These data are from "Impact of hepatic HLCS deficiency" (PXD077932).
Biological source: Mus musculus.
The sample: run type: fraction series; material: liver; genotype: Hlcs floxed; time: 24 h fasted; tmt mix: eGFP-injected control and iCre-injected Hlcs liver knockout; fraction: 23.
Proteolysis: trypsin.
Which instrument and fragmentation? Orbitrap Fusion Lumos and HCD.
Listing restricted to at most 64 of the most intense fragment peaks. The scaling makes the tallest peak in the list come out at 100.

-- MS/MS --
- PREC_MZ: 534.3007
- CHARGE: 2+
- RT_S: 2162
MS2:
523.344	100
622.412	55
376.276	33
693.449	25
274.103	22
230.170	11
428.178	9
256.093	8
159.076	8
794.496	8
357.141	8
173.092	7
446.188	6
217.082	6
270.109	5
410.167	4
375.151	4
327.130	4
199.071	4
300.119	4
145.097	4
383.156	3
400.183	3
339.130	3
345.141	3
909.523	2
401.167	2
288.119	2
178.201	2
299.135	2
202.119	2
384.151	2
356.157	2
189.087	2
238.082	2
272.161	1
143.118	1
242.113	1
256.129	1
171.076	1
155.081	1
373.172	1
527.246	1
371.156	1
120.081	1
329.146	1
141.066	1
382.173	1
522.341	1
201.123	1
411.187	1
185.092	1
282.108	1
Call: TGDTAVFK(+229.16)
P(correct): 99%
Runners-up: none
Formula: C45[13C]4H79N10[15N]O15
Monoisotopic mass: 1066.5862 Da
Explained intensity: 87%
Bonds covered: 6 of 7
Precursor neutral mass: 1066.587 Da
Stretches of unproven order: T1-G2
Interpreted peaks: immonium F at 120.08; b2-H2O at 141.07; internal TA-CO at 145.10; internal TA-H2O at 155.08; b2 at 159.08; internal TA at 173.09; internal DT-CO at 189.09; internal DT-H2O at 199.07; internal DT at 217.08; intact tag at 230.17; b3-H2O at 256.09; internal DTA-H2O at 270.11; internal TAV at 272.16; b3 at 274.10; internal DTA at 288.12; internal GDTA at 345.14; b4-H2O at 357.14; b4 at 375.15; y1 at 376.28; b5-H2O at 428.18; b5 at 446.19; y2 at 523.34; b6-H2O at 527.25; y3 at 622.41; y4 at 693.45; y5 at 794.50; y6 at 909.52